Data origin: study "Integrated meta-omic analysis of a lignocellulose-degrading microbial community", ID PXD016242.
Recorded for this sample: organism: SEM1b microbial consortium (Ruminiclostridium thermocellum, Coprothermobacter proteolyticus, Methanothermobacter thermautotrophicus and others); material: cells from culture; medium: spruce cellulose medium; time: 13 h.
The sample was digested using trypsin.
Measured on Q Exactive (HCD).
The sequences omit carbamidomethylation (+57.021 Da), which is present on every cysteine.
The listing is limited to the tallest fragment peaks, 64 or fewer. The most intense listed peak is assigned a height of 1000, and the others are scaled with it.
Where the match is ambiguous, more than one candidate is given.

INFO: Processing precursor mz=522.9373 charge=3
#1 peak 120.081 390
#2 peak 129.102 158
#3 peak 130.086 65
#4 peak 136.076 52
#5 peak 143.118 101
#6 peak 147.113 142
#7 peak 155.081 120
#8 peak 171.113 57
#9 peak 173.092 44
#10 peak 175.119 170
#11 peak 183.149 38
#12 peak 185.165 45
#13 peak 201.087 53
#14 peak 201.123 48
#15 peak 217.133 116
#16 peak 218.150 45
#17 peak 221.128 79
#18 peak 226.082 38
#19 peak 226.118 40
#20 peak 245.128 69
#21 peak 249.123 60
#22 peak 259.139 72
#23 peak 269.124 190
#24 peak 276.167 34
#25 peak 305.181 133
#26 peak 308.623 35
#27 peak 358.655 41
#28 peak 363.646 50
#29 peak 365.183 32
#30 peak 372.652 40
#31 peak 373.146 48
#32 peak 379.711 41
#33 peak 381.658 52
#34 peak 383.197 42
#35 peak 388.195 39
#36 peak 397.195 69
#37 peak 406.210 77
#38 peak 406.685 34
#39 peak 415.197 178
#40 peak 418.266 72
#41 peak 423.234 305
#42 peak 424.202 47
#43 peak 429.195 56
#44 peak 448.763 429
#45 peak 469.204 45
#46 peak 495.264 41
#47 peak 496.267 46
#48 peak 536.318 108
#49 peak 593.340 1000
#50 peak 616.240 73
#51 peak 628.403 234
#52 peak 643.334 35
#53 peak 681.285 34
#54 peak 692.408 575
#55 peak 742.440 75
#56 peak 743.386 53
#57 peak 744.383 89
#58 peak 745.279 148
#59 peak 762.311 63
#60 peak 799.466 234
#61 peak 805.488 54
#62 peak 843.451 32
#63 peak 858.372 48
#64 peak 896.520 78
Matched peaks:
175.12 → y1
276.17 → y2
423.23 → y3
536.32 → y4
593.34 → y5
692.41 → y6
805.49 → y7
762.31 → b6
381.66 → b6²⁺
259.14 → y2-NH3
406.21 → y3-NH3
226.08 → b2-NH3
469.20 → b4-NH3
616.24 → b5-NH3
308.62 → b5-NH3²⁺
745.28 → b6-NH3
372.65 → b6-H2O²⁺
373.15 → b6-NH3²⁺
858.37 → b7-NH3
429.20 → b7-H2O²⁺
143.12 → internal-GI-CO
171.11 → internal-GI
221.13 → internal-FT-CO
249.12 → internal-FT
120.08 → F immonium
Best candidate: QNKDM[+15.9949]ELVGIFTR
Confidence: 99%
Modifications: oxidation on M5
Chemical formula: C67H111N19O22S
Precursor mass error: +1.8 ppm
Backbone bonds with an ion: 7 of 12
Protein's organism: Acetivibrio thermocellus
Observed mass: 1565.790 Da
Likely co-fragmented peptide: FPGNPILSAK (2+), giving y1 147.11, y2 218.15, b2 245.13, y3 305.18, y4 418.27, y6 628.40, y7 742.44, y8 799.47, y9 896.52